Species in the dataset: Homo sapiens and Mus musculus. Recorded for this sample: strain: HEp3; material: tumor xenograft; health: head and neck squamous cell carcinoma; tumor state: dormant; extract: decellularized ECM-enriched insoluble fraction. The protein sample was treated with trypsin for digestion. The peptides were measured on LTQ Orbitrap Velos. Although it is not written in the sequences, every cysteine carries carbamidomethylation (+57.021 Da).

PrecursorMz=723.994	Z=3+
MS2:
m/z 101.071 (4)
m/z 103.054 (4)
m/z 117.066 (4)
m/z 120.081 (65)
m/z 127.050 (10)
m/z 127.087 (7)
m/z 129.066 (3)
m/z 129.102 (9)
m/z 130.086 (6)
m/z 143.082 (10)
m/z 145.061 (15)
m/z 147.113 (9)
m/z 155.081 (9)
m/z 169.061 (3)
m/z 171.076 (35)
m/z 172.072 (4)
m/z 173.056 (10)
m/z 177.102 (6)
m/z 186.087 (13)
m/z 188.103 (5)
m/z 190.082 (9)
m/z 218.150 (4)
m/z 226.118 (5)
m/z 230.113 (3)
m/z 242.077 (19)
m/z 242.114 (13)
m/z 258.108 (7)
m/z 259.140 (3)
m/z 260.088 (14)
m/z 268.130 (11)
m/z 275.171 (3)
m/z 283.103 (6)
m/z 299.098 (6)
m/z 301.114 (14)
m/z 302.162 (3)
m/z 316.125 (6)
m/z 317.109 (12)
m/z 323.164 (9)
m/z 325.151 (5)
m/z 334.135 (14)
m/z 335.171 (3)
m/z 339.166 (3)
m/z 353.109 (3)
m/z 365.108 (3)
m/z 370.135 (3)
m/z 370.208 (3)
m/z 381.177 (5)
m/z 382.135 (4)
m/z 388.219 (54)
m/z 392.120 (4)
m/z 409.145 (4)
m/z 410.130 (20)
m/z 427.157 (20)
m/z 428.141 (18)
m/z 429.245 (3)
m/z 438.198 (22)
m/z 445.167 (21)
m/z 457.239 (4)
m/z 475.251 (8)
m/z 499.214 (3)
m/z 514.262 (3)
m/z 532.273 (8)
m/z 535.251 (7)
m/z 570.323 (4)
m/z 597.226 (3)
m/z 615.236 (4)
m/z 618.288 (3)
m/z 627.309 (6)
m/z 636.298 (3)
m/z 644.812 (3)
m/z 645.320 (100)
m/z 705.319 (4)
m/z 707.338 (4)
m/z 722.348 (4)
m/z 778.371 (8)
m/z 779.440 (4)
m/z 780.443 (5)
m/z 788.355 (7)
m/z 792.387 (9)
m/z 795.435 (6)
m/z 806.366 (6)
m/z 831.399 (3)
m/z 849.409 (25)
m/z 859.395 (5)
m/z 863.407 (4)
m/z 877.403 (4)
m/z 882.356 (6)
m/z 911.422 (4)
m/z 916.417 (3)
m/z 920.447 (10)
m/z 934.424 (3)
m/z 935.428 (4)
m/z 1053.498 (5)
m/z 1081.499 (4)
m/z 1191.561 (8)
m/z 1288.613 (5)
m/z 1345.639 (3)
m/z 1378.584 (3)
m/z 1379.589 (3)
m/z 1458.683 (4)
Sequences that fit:
* GSDGQP(+15.99)GPP(+15.99)GPP(+15.99)GTAGFP(+15.99)GSP(+15.99)GAK	70%
* anything else	30%
Marked peaks: {"101.071": "immonium Q", "117.066": "a2", "120.081": "immonium F", "127.050": "b2-H2O", "127.087": "int GP-CO", "129.066": "int AG", "129.102": "y1-H2O", "130.086": "y1-NH3", "143.082": "int P(+15.99)G-CO", "145.061": "b2", "147.113": "y1", "155.081": "int GP", "171.076": "int P(+15.99)G", "173.056": "int DG", "186.087": "int GQ", "218.150": "y2", "230.113": "int GTA", "242.077": "b3-H2O", "242.114": "int QP(+15.99)", "258.108": "int P(+15.99)GS", "260.088": "b3", "268.130": "int P(+15.99)GP", "275.171": "y3", "299.098": "b4-H2O", "301.114": "int DGQ", "317.109": "b4", "323.164": "y7(2+)", "325.151": "int GPP(+15.99)G", "370.208": "y4-H2O", "381.177": "int P(+15.99)GPP(+15.99)", "388.219": "y4", "427.157": "b5-H2O", "428.141": "b5-NH3", "438.198": "int P(+15.99)GPP(+15.99)G", "445.167": "b5", "457.239": "y5-H2O", "475.251": "y5", "499.214": "int P(+15.99)GSP(+15.99)GA", "514.262": "y6-H2O", "532.273": "y6", "535.251": "int P(+15.99)GPP(+15.99)GP", "597.226": "b7-H2O", "615.236": "b7", "627.309": "y7-H2O", "636.298": "y14-NH3(2+)", "644.812": "y14(2+)", "645.320": "y7", "778.371": "y17(2+)", "792.387": "y8", "831.399": "y9-H2O", "849.409": "y9", "863.407": "y19(2+)", "882.356": "b10", "920.447": "y10", "1191.561": "y13", "1288.613": "y14", "1345.639": "y15", "1378.584": "b16", "1379.589": "b16 13C", "1458.683": "y16"}